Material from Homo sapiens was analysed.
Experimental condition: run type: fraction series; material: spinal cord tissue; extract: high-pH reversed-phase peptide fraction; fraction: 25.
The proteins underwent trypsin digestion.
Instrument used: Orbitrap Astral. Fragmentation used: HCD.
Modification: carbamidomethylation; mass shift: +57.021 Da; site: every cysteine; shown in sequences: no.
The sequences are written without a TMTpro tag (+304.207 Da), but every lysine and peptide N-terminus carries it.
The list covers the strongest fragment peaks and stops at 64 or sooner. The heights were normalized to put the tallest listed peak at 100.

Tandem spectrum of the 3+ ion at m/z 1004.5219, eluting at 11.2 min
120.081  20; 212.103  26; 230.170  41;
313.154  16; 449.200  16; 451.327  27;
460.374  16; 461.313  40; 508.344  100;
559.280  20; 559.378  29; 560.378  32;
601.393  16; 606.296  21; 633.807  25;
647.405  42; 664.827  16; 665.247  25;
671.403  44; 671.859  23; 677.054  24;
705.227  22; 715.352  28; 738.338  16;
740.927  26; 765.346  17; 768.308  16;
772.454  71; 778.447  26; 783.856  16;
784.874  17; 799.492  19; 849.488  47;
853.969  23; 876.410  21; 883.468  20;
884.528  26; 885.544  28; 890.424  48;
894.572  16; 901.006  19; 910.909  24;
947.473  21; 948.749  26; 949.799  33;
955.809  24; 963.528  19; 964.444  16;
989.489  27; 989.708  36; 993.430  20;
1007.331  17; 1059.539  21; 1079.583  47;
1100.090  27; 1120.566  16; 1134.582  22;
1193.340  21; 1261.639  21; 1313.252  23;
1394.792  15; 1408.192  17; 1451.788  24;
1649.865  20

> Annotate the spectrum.
y1	451.327
y2	508.344
y3	671.403
y4	772.454
y5	885.544
y9	1394.792
y10	1451.788
b2	461.313
b3	560.378
b4	647.405
b5	778.447
b6	849.488
b7	963.528
b9	1134.582
y12-NH3	1649.865
b8-H2O	1059.539
int(PNT)	313.154
imm. F	120.081

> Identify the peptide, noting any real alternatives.
GVVSMANNGPNTNGSQFFITYGK
Confidence in the match: high